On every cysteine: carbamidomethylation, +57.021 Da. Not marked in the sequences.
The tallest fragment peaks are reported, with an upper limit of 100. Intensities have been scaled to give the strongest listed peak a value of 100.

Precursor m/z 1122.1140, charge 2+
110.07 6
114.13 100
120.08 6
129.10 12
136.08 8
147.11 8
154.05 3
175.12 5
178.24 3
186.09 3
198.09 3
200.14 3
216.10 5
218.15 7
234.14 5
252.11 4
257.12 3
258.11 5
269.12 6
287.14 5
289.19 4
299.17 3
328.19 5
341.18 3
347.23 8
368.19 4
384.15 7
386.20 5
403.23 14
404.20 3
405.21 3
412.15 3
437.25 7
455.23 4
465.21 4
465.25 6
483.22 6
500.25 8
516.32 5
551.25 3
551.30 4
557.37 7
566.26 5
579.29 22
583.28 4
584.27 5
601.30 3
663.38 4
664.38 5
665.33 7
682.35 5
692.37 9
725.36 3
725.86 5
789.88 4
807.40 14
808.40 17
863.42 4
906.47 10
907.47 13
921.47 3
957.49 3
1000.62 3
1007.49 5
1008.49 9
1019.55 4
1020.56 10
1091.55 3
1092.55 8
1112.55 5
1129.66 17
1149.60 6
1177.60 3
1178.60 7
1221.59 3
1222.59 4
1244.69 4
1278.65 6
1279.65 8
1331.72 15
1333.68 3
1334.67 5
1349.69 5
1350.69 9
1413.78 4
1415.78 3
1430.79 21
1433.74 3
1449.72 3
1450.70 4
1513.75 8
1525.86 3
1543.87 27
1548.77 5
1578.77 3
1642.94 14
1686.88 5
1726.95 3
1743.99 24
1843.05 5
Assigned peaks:
- y1-H2O, 129.10
- y1, 147.11
- b3-H2O, 198.09
- b3, 216.10
- y2, 234.14
- b4-H2O, 269.12
- b4, 287.14
- y3, 347.23
- b5-NH3, 384.15
- internal TANV, 386.20
- b6-NH3, 483.22
- b6, 500.25
- y5, 557.37
- b7-H2O, 583.28
- b7-NH3, 584.27
- b7, 601.30
- b8-H2O, 682.35
- y9, 1000.62
- y10, 1129.66
- y11, 1244.69
- y12, 1331.72
- y13, 1430.79
- y14-H2O, 1525.86
- y14, 1543.87
- y15, 1642.94
- b17, 1686.88
- y16-NH3, 1726.95
- y16, 1743.99
- y17, 1843.05
Sequences that fit:
- GGTANVTVIVSDERISSPILSK: very strong
PTMs: none; Theoretical neutral mass: 2242.2169 Da; Bonds covered: 15 of 21; Order taken from the database: G1-T3, R14-S17, P18-I19

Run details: Sample from Prevotella intermedia ATCC 25611 = DSM 20706. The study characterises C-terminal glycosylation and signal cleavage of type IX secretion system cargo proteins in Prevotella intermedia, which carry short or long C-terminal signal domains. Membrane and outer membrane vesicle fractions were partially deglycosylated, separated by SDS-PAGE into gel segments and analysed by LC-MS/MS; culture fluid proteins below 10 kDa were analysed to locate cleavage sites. The sample: strain: ATCC 25611; medium: brain-heart infusion and tryptic soy broth with hemin, vitamin K and cysteine; time: 24 h growth. Protease: trypsin. The mass spectrometer used for acquisition was Orbitrap Fusion Lumos.